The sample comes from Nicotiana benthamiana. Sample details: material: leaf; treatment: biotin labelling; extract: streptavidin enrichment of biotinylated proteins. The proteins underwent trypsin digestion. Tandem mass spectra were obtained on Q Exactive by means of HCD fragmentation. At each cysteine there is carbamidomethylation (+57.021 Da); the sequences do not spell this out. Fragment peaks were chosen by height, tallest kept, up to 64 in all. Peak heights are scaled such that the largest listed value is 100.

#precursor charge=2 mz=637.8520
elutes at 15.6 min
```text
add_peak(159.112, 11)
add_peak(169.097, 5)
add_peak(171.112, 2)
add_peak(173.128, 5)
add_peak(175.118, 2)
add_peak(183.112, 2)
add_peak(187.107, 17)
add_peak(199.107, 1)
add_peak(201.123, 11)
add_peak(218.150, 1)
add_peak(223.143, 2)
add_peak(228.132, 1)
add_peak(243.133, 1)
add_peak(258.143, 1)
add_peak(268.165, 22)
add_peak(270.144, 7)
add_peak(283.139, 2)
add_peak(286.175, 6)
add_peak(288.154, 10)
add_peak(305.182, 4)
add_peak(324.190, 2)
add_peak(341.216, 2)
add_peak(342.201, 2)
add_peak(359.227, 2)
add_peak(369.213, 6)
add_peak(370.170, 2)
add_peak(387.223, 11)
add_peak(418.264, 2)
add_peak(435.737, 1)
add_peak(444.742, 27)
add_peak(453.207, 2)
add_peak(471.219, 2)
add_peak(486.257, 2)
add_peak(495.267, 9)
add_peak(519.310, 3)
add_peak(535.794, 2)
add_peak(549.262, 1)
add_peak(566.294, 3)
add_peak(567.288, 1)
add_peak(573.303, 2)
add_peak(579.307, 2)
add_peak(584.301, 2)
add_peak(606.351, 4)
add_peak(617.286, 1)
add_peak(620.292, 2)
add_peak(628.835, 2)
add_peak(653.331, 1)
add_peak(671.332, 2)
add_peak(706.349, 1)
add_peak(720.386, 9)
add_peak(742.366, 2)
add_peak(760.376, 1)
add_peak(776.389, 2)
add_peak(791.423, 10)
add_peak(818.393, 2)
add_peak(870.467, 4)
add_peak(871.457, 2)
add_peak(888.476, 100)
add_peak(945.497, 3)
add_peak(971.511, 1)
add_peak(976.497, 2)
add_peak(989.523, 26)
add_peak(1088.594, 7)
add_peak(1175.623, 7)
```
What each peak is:
218.150 → y2
305.182 → y3
418.264 → y4
519.310 → y5
720.386 → y7
791.423 → y8
888.476 → y9
444.742 → y9++
989.523 → y10
495.267 → y10++
1088.594 → y11
1175.623 → y12
187.107 → b2
286.175 → b3
387.223 → b4
201.123 → y2-NH3
288.154 → y3-NH3
870.467 → y9-H2O
871.457 → y9-NH3
435.737 → y9-H2O++
971.511 → y10-H2O
486.257 → y10-H2O++
535.794 → y11-H2O++
579.307 → y12-H2O++
169.097 → b2-H2O
268.165 → b3-H2O
369.213 → b4-H2O
159.112 → a2
359.227 → a4
171.112 → TP-CO internal
199.107 → TP internal
270.144 → TPA internal
283.139 → PAN internal
370.170 → PANS internal
471.219 → PANST internal
584.301 → PANSTL internal
Possible sequences: {"VSVTPANSTLSAK": 0.99}
Mods: none | Chemical formula: C54H95N15O20 | Calculated monoisotopic mass: 1273.6878 Da | Mass error: +1.3 ppm | Matched intensity: 86% | Precursor neutral mass: 1273.689 Da | Order not shown by the fragments: N7-S8, A12-K13